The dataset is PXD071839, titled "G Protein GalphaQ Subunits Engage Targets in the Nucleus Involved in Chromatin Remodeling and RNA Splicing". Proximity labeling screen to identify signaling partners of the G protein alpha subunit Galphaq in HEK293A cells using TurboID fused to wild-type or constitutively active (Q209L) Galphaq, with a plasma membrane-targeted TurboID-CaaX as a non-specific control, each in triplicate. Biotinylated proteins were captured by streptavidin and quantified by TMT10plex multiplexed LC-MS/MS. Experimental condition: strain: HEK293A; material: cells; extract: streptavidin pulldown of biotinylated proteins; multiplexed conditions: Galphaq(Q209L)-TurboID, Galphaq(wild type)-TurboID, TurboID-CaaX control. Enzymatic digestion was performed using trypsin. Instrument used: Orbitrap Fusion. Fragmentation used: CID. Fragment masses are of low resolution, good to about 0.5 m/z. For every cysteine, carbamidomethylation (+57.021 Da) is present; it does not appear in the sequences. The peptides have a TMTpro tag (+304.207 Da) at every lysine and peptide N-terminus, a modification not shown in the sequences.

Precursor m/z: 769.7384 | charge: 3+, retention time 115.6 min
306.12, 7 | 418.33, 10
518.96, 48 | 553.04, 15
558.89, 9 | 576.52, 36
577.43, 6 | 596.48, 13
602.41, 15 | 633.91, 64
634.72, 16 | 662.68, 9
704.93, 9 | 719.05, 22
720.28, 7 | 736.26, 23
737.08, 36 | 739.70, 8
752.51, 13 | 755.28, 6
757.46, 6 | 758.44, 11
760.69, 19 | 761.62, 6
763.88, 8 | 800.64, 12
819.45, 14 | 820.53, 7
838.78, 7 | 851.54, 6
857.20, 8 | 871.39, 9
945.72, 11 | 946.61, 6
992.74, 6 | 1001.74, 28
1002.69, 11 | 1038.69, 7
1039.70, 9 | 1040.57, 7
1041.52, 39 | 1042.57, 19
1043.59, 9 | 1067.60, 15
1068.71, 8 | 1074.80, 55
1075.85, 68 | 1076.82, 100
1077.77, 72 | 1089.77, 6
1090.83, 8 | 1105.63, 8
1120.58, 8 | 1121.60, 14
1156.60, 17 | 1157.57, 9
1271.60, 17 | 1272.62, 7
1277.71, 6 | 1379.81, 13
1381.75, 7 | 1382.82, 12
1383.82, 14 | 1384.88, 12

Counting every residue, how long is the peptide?
Length: 14 residues.

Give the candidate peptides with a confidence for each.
LKADDDGIYLCEMR (confidence 0.99)

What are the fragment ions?
  306.12 y2
  418.33 b1
  518.96 b4^2
  576.52 b5^2
  633.91 b6^2
  662.68 b7^2
  719.05 b8^2
  763.88 precursor-H2O^3
  800.64 b9^2
  857.20 b10^2
  871.39 y6
  945.72 y13^2
  992.74 b12-H2O^2
  1001.74 b12^2
  1041.52 y8
  1042.57 y8+i
  1156.60 y9
  1157.57 y9+i
  1271.60 y10
  1272.62 y10+i